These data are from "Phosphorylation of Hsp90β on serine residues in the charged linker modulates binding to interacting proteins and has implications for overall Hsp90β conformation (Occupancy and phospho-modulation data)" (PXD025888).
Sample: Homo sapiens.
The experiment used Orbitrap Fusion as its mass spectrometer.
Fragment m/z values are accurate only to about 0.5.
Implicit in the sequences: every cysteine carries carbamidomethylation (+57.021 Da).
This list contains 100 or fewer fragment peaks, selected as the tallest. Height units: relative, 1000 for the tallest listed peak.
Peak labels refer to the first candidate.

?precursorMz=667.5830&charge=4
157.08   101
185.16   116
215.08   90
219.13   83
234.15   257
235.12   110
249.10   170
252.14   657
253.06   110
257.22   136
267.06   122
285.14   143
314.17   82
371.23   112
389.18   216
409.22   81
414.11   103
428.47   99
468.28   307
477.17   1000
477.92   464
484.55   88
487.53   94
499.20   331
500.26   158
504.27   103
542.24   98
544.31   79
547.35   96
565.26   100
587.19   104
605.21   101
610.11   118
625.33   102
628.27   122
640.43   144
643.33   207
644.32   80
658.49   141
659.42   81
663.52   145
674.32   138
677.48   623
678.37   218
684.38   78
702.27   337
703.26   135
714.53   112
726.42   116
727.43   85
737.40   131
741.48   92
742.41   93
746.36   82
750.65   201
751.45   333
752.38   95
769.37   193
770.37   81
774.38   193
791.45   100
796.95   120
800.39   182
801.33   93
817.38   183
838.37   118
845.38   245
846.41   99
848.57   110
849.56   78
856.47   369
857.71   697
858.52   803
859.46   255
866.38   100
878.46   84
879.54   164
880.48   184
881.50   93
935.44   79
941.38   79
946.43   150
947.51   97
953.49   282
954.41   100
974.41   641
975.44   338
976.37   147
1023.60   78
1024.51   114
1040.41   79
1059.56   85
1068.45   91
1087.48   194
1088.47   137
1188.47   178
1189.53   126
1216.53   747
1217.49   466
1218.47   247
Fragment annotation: 252.14 y2 +PK(+8), 389.18 y3 +H, 504.27 y4 +D, 640.43 y5 +K(+8), 769.37 y6 +E, 856.47 y7 +S, 953.49 y8 +P, 477.17 y8++, 1068.45 y9 +D, 726.42 y12++ +HFV, 542.24 b4, 643.33 b5 +T, 774.38 b6 +M, 845.38 b7 +A, 974.41 b8 +E, 1087.48 b9 +I, 544.31 b9++, 1216.53 b10 +E, 677.48 b11++ +H, 800.39 b13++ +FV, 857.71 b14++ +D, 234.15 y2-H2O, 371.23 y3-H2O, 935.44 y8-H2O, 249.10 b2-NH3, 625.33 b5-H2O, 746.36 a6, 817.38 a7, 946.43 a8, 1059.56 a9, 644.32 b5 13C, 770.37 y6 13C, 846.41 b7 13C, 954.41 y8 13C, 975.44 b8 13C, 1088.47 b9 13C, 1217.49 b10 13C
Best candidate: VR(+10)EFTMAEIEHFVDPSEK(+8)DHPK(+8)
Probability: 0.99
Elemental formula: C99[13C]18H177N23[15N]8O37S
Precursor error: +0.7 ppm
Bonds covered: 16 of 21
Protein match: Glycine--tRNA ligase (GARS1, P41250)
Protein positions: 343-364
Taxon: Homo sapiens